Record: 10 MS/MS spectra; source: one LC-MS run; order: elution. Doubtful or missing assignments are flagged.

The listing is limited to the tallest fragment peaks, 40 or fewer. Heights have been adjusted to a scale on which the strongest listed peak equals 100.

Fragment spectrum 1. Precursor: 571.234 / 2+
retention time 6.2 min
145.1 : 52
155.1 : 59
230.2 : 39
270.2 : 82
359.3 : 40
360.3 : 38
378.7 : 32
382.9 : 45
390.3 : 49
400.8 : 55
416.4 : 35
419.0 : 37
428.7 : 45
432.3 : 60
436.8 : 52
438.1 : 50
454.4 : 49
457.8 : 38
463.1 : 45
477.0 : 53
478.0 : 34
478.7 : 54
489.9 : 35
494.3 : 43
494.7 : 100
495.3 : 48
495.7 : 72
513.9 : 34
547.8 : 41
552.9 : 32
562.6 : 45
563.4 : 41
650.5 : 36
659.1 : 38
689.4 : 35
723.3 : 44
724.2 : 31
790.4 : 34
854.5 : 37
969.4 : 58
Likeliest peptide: ATDMGSM(ox)QER - 0.55 / ATDM(ox)GSMQER - 0.45
Peak identities, taking the likeliest candidate:
mz,ion
145.1,a2+
155.1,b2-H2O+
270.2,b3-H2O+
432.3,y3+
562.6,precursor-H2O++
723.3,y6+
854.5,y7+
969.4,y8+

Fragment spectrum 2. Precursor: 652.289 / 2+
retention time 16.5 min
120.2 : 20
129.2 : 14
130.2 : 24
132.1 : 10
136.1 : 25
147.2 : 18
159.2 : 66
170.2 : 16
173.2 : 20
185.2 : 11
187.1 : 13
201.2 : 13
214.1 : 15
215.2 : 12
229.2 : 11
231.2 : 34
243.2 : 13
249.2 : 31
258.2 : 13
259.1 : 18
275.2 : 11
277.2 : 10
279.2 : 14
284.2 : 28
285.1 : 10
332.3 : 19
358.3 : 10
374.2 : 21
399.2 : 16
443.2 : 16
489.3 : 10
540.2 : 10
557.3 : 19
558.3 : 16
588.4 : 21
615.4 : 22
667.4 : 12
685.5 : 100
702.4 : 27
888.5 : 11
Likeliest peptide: WNDWSGPEGQK - 0.99
Peak identities:
mz,ion
129.2,y1-H2O+
130.2,y1-NH3+
147.2,y1+
258.2,y2-NH3+
275.2,y2+
284.2,b2-NH3+
332.3,y3+
399.2,b3-NH3+
558.3,y5+
615.4,y6+
702.4,y7+
888.5,y8+

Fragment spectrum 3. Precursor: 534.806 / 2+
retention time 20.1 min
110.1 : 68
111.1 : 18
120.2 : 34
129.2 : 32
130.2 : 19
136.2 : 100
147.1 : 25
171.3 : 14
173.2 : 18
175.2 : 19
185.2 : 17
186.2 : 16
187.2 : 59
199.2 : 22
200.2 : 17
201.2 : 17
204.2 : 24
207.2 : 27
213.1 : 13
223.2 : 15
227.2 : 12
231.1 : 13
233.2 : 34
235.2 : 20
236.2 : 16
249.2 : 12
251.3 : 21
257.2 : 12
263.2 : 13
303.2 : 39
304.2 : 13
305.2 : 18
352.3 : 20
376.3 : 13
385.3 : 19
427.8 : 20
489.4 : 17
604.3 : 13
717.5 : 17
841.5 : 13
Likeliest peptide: TIHLDIATGK - 0.99
Peak identities:
mz,ion
110.1,imm H
129.2,y1-H2O+
147.1,y1+
187.2,a2+
204.2,y2+
305.2,y3+
352.3,b3+
376.3,y4+
427.8,y8++
489.4,y5+
604.3,y6+
717.5,y7+

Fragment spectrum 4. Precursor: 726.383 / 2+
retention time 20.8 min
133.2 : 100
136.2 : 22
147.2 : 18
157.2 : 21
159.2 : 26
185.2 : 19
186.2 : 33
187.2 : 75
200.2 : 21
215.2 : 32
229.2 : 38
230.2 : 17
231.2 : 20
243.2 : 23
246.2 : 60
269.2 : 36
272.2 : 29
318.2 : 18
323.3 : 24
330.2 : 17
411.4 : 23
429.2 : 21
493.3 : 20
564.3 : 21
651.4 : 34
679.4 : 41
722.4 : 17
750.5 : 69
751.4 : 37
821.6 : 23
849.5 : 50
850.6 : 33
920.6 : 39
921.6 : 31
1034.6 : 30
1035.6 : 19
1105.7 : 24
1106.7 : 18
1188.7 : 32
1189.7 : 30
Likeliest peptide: VSNQLHAVANATLN - 0.99
Peak identities:
mz,ion
133.2,y1+
159.2,a2+
187.2,b2+
229.2,y2-NH3+
246.2,y2+
330.2,y3-NH3+
411.4,b4-H2O+
429.2,b4+
679.4,b6+
750.5,b7+
751.4,b7+ 13C
821.6,a8+
849.5,b8+
850.6,b8+ 13C
920.6,b9+
1034.6,b10+
1035.6,b10+ 13C
1105.7,b11+
1106.7,b11+ 13C
1188.7,b12-H2O+

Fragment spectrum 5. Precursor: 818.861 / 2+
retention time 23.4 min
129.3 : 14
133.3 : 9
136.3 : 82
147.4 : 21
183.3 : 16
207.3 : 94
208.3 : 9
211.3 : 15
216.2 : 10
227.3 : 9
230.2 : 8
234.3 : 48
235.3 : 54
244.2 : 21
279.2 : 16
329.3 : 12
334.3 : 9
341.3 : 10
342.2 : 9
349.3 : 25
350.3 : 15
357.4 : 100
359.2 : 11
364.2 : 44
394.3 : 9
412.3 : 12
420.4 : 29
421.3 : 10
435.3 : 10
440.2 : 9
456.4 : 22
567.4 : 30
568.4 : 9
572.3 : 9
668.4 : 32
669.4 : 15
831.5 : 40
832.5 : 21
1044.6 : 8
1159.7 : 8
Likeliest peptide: AYDQDNVYTFADSK - 0.99
Peak identities:
mz,ion
136.3,imm Y
147.4,y1+
207.3,a2+
216.2,y2-H2O+
234.3,y2+
235.3,b2+
349.3,y3+
350.3,b3+
420.4,y4+
421.3,y4+ 13C
567.4,y5+
568.4,y5+ 13C
668.4,y6+
669.4,y6+ 13C
831.5,y7+
832.5,y7+ 13C
1044.6,y9+
1159.7,y10+

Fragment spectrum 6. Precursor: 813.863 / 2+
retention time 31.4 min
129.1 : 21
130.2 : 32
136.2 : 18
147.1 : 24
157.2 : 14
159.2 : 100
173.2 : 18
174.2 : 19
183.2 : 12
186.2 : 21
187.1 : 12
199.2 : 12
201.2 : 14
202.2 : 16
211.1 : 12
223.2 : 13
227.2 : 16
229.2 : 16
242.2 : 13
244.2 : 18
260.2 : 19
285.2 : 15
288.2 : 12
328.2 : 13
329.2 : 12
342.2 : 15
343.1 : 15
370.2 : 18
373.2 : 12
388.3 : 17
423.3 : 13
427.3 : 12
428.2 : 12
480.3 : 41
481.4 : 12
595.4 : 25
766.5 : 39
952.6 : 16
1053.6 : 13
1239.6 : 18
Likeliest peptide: NSWGETWGNN(deam)GYIK - 0.95
Peak identities:
mz,ion
129.1,y1-H2O+
130.2,y1-NH3+
136.2,imm Y
147.1,y1+
159.2,imm W
174.2,a2+
202.2,b2+
242.2,y2-H2O+
260.2,y2+
370.2,b3-H2O+
388.3,b3+
423.3,y3+
427.3,b4-H2O+
480.3,y4+
481.4,y4+ 13C
595.4,y5+
766.5,y7+
952.6,y8+
1053.6,y9+
1239.6,y11+

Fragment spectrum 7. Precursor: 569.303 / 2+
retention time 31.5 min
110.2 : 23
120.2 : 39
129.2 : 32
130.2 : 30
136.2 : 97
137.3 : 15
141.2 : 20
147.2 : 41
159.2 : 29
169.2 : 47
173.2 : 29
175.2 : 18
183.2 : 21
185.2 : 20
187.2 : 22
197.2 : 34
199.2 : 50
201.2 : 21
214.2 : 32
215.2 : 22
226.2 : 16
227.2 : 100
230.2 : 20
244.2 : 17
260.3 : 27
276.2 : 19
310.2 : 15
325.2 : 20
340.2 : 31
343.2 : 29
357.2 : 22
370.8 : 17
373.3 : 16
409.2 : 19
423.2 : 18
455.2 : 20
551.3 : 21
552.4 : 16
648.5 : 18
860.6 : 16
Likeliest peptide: VNEFM(ox)QLLK - 0.99
Peak identities:
mz,ion
120.2,imm F
129.2,y1-H2O+
147.2,y1+
197.2,b2-NH3+
214.2,b2+
260.3,y2+
325.2,b3-H2O+
343.2,b3+
373.3,y3+
648.5,y5+
860.6,b7-H2O+

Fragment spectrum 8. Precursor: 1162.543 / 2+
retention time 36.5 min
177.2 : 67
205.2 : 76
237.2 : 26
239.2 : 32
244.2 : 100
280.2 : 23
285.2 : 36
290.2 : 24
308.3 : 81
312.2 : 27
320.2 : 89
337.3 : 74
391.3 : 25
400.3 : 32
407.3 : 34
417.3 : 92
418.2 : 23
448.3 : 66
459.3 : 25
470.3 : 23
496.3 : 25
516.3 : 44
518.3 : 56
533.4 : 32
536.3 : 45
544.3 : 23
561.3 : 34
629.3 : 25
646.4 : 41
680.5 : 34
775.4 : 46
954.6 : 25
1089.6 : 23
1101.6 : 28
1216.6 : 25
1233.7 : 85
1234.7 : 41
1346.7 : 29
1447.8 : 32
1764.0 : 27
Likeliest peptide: GFDQISTQTIGSSNIEQTHFN - 0.99
Peak identities:
mz,ion
177.2,a2+
205.2,b2+
280.2,y2+
320.2,b3+
400.3,y3-NH3+
417.3,y3+
418.2,y3+ 13C
448.3,b4+
518.3,y4+
533.4,a5+
544.3,b5-NH3+
561.3,b5+
629.3,y5-NH3+
646.4,y5+
775.4,y6+
1089.6,y9+
1216.6,y11-NH3+
1233.7,y11+
1234.7,y11+ 13C
1346.7,y12+
1447.8,y13+
1764.0,y16+

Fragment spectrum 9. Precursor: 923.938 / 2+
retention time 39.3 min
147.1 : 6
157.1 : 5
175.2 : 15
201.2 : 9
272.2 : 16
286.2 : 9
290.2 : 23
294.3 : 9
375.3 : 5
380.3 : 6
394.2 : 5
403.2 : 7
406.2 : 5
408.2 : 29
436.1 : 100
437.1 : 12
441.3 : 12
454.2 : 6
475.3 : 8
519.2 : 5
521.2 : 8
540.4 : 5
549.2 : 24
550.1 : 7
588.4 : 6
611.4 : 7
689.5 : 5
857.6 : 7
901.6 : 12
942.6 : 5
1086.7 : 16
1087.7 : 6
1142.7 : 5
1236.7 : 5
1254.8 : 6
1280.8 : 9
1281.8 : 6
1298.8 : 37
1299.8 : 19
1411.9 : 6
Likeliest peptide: SSDISNTSLESDAVFFK - 0.99
Peak identities:
mz,ion
157.1,b2-H2O+
175.2,b2+
272.2,b3-H2O+
290.2,b3+
294.3,y2+
375.3,a4+
403.2,b4+
441.3,y3+
540.4,y4+
611.4,y5+
942.6,y8+
1142.7,y10+
1236.7,b12+

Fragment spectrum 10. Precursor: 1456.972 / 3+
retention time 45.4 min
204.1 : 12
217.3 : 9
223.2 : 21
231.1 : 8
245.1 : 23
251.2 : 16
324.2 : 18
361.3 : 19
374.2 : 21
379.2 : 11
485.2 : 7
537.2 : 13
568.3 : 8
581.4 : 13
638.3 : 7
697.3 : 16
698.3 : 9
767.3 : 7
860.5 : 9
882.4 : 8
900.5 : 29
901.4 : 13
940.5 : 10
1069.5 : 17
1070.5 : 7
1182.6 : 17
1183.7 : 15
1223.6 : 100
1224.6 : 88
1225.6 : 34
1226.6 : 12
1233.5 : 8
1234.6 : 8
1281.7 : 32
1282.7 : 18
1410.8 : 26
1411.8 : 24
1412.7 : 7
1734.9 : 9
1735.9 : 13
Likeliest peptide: HIQSDTEEELVEPVAAYGPHPEEEQEAEPPEPFEYTED isolated at M+2 - 0.90
Peak identities:
mz,ion
223.2,a2+
245.1,y2-H2O+
251.2,b2+
361.3,b3-H2O+
379.2,b3+
581.4,b5+
638.3,y5-H2O+
882.4,y7-H2O+
900.5,y7+
901.4,y7+ 13C
940.5,b8+
1069.5,b9+
1070.5,b9+ 13C
1182.6,b10+
1183.7,b10+ 13C
1223.6,y10+
1224.6,y10+ 13C
1281.7,b11+
1282.7,b11+ 13C
1410.8,b12+
1411.8,b12+ 13C

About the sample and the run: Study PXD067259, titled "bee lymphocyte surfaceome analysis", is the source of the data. Sample source (organism): Apis mellifera. Hemolymph hemocytes pelleted, washed with EDTA-DPBS or EDTA-ABC, cell-surface shaving with trypsin 1 h at 37°C, supernatant further digested 16 h, Omix tip cleanup; nano LC (uPAC column) on Orbitrap Exploris 240, 60 min DDA shotgun. Sample conditions: material: hemocytes; extract: cell-surface tryptic shaving peptides. The proteins underwent trypsin digestion. Peptides were fragmented with HCD and the spectra were recorded on Orbitrap Exploris 240. Fragment m/z values are accurate only to about 0.5.